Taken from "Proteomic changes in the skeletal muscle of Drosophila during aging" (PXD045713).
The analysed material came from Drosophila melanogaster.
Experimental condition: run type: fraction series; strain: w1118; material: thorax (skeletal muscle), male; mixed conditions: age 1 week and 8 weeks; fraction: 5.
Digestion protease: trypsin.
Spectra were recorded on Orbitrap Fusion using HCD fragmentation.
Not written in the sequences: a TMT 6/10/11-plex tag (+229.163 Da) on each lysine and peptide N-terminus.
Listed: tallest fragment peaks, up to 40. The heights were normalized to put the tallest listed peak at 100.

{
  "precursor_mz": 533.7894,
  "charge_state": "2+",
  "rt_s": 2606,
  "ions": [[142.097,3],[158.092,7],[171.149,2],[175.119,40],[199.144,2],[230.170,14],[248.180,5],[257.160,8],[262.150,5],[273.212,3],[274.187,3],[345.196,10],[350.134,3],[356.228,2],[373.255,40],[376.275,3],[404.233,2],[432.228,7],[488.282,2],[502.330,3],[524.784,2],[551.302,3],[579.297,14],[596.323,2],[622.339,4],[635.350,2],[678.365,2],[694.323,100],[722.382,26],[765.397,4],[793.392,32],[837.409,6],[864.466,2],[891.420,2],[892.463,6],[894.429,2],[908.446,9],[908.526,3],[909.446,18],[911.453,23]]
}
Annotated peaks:
- 175.119: y1
- 274.187: y2
- 373.255: y3
- 488.282: y4
- 635.350: y5
- 722.382: y6
- 345.196: b1
- 432.228: b2
- 579.297: b3
- 694.323: b4
- 793.392: b5
- 892.463: b6
- 158.092: y1-NH3
- 257.160: y2-NH3
- 356.228: y3-NH3
- 404.233: a2
- 551.302: a3
- 765.397: a5
- 864.466: a6
- 524.784: precursor-H2O++
- 171.149: int. VV-CO
- 199.144: int. VV
- 350.134: int. SFD
- 230.170: cleaved tag
Candidate: DSFDVVR (99%)
Mods: only the fixed ones | Chemical formula: C44[13C]4H76N11[15N]O15 | Monoisotopic mass: 1065.5658 Da | Explained intensity: 78% | Bond coverage: 6 of 6 | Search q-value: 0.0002 | Protein match: ATP-binding cassette sub-family D member 1 (Abcd1, Q7JUN3) | Position in protein: 627-633 | Protein's organism: Drosophila melanogaster | Precursor neutral mass: 1065.564 Da